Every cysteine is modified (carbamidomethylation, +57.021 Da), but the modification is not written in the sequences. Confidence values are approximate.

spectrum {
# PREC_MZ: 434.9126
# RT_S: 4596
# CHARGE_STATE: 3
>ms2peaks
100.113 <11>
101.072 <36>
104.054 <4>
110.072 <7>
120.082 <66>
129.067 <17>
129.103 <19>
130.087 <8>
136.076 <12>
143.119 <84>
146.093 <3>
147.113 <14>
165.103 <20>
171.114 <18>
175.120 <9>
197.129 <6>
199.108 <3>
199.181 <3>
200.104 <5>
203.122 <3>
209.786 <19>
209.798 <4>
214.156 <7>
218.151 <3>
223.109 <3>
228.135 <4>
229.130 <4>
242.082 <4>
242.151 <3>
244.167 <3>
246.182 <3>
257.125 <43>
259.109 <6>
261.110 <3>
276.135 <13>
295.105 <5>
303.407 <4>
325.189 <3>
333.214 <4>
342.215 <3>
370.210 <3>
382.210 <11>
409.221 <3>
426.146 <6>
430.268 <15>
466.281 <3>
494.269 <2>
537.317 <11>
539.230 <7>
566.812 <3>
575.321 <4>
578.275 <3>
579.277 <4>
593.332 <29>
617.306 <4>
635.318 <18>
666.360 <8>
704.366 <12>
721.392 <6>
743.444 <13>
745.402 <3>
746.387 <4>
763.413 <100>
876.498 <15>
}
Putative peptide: GLGAQLPEAYRK
Estimated confidence: 99%
Mods: none; Precursor error: +5.2 ppm; Matched intensity: 53%; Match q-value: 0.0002; Protein: Large ribosomal subunit protein bL28m (mRpL28, Q9VMX0); Protein's organism: Drosophila melanogaster; Measured neutral mass: 1301.716 Da; Order not fixed by the main ion series: G1-L2, A4-Q5, Y10-R11
Ion assignments: 101.072 -> imm Q | 129.103 -> y1-H2O | 130.087 -> y1-NH3 | 136.076 -> imm Y | 143.119 -> a2 | 147.113 -> y1 | 171.114 -> b2 | 228.135 -> b3 | 242.151 -> int LGA | 257.125 -> int GAQ | 370.210 -> int LGAQ | 382.210 -> y6(2+) | 409.221 -> b5-H2O | 466.281 -> y3 | 494.269 -> y8-NH3(2+) | 537.317 -> y4 | 566.812 -> y10(2+) | 617.306 -> int PEAYR | 666.360 -> y5 | 745.402 -> y6-H2O | 746.387 -> y6-NH3 | 763.413 -> y6 | 876.498 -> y7

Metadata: This one is from Drosophila melanogaster. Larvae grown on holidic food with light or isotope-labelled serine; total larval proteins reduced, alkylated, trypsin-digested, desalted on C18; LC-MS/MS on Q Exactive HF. Digested with trypsin. The data were collected using HCD fragmentation.